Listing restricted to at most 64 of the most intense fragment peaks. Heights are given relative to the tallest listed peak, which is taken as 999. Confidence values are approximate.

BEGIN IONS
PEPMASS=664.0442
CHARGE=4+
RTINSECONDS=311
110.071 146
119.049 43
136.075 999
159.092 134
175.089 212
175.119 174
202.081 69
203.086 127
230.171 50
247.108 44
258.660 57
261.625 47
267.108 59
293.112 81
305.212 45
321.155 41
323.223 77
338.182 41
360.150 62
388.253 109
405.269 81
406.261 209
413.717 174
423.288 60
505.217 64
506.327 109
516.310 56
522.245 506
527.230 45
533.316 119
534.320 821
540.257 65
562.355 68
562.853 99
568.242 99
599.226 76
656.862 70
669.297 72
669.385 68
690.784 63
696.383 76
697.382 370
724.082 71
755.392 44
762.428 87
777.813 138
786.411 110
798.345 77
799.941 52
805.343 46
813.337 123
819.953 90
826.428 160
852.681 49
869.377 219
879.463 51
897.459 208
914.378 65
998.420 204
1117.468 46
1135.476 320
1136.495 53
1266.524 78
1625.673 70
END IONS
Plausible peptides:
  (tmtpro)-TQYEAMASSNMHEAEEW(ox)YR, 0.99
PTMs: a TMTpro tag on the N-terminus and oxidation on W17
Backbone bonds with an ion: 17 of 18
Source protein: Glial fibrillary acidic protein (GFAP, P14136)
Position in protein: 240-258
Species: Homo sapiens
Precursor neutral mass: 2652.148 Da
Residues whose order the peaks leave open: none
Peak labels: immonium H 110.071; immonium Y 136.075; immonium W 159.092; internal AM-28 175.089; y1 175.119; internal SN 202.081; internal AM 203.086; internal HE 267.108; internal YE 293.112; intact tag 305.212; y2-17 321.155; y2 338.182; internal ASSN 360.150; b1 406.261; a2 506.327; b2-18 516.310; y3-18 522.245; b2 534.320; y3 540.257; y8^2+ 568.242; y4 669.297; a3 669.385; y10^2+ 690.784; b3 697.382; y12^2+ 777.813; y5 798.345; y13^2+ 813.337; b4 826.428; y6 869.377; b5-18 879.463; b5 897.459; y15^2+ 914.378; y7 998.420; y8-18 1117.468; y8 1135.476; y9 1266.524; y13 1625.673

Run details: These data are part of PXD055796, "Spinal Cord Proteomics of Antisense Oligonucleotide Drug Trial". The specimen is from Homo sapiens. Sample details: run type: fraction series; material: spinal cord tissue; extract: high-pH reversed-phase peptide fraction; fraction: 43. Proteins were cut into peptides with trypsin. The instrument in this experiment was Orbitrap Astral; ions were fragmented by HCD.